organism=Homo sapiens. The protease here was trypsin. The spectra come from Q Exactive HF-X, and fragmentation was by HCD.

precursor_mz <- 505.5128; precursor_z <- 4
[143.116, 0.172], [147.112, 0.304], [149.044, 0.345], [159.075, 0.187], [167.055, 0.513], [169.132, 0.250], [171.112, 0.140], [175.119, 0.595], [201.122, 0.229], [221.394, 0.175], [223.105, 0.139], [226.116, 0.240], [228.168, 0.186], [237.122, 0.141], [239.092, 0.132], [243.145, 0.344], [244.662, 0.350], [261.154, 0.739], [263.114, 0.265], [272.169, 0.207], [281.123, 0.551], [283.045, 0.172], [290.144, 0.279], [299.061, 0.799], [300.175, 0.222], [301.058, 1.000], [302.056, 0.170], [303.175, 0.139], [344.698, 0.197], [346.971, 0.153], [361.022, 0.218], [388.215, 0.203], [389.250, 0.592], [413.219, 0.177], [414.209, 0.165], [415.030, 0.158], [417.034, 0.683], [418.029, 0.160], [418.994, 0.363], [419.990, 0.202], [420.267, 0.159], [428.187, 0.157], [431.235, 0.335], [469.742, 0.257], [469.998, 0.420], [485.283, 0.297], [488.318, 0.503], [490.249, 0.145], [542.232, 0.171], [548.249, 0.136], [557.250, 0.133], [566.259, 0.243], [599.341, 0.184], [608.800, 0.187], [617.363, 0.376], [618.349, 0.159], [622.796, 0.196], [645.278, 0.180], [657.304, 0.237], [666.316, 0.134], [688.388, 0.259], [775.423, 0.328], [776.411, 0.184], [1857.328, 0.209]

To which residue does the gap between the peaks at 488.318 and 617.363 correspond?
Spacing 129.045 -> glutamate (E), residue mass 129.043.

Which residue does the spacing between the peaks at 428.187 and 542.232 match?
That is a gap of 114.045, so it matches asparagine (N) (residue mass 114.043).

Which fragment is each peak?
147.112 [y1], 261.154 [y2], 389.250 [y3], 488.318 [y4], 244.662 [y4²⁺], 617.363 [y5], 688.388 [y6], 344.698 [y6²⁺], 775.423 [y7], 388.215 [y7²⁺], 469.742 [y17⁴⁺], 281.123 [b2], 428.187 [b3], 542.232 [b4], 566.259 [b10²⁺], 622.796 [b11²⁺], 666.316 [b12²⁺], 243.145 [y2-H2O], 599.341 [y5-H2O], 300.175 [y5-H2O²⁺], 263.114 [b2-H2O], 557.250 [b10-H2O²⁺], 657.304 [b12-H2O²⁺]

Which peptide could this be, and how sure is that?
  [+42.0106]-THFNKGPSYGLSAEVKNK (secure)